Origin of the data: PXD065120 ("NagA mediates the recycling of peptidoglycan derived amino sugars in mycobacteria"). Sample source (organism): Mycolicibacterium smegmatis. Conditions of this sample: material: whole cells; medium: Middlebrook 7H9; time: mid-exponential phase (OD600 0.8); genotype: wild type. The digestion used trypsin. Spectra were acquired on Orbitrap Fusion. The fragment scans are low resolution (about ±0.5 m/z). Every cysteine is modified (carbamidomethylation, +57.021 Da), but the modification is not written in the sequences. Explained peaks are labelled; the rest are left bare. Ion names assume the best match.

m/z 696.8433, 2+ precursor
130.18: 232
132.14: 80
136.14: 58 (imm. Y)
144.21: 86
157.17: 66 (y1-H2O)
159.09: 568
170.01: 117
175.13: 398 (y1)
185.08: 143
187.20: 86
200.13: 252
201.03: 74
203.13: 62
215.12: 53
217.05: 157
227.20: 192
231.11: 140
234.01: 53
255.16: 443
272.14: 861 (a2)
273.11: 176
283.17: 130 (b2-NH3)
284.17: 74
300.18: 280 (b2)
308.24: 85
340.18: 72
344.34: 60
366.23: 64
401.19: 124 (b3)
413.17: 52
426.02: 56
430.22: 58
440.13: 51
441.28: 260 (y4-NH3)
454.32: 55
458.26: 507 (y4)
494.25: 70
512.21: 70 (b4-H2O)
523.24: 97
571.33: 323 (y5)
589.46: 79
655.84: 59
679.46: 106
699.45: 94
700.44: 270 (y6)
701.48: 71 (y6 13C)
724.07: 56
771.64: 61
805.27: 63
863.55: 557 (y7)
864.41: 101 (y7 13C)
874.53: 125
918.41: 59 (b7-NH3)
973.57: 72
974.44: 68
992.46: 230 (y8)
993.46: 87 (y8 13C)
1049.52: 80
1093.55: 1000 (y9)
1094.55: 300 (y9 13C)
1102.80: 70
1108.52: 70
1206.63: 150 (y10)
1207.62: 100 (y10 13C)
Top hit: WLTEYEIPADR
Confidence: firm, 99%
Precursor error: -0.1 ppm
Neutral mass: 1391.672 Da
Order not shown by the fragments: P8-D10